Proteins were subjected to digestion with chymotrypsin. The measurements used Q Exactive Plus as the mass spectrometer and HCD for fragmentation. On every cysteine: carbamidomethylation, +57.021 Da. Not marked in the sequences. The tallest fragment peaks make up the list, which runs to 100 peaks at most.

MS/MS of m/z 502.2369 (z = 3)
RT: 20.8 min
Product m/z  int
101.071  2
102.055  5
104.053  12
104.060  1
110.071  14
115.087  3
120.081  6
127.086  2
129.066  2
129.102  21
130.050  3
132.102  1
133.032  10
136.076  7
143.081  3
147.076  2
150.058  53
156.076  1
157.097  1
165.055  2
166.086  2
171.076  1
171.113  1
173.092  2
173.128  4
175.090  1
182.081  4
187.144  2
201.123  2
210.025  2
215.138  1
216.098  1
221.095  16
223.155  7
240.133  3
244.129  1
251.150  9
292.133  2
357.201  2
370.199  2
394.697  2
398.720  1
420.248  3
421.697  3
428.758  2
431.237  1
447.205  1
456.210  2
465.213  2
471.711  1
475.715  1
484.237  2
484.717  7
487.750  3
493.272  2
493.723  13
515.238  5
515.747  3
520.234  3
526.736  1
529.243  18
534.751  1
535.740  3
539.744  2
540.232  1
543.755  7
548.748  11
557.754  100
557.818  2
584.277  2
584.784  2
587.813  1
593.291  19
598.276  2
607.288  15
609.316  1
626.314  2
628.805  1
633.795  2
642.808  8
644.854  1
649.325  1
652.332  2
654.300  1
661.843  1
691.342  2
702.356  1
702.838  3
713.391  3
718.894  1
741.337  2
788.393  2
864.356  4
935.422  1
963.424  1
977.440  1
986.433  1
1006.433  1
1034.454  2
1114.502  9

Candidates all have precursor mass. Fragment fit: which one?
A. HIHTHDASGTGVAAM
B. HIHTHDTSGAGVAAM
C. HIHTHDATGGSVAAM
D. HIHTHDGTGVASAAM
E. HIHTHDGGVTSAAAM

B
Match counts for b and y ions: 11 for A, 15 for B, 10 for C, 8 for D and 8 for E.

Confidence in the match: 99%
Fragment ions:
b11++: 557.754
y1: 150.058
int. GV-CO: 129.102
b10++: 529.243
y2: 221.095
b12++: 607.288
immonium H: 110.071
b9++: 493.723
immonium M: 104.053
b11-H2O++: 548.748
b2: 251.150
b11: 1114.502
b13++: 642.808
a2: 223.155
b9-H2O++: 484.717
int. AA-CO: 115.087
int. AA: 143.081
b10-H2O++: 520.234
b7++: 421.697
b3-H2O: 370.199
y3: 292.133
b8-H2O++: 456.210
b8++: 465.213
b13-H2O++: 633.795
int. GA-CO: 101.071
int. GA: 129.066
b6: 741.337
b5: 626.314
int. VA: 171.113
int. SGA: 216.098
b9: 986.433
int. GV: 157.097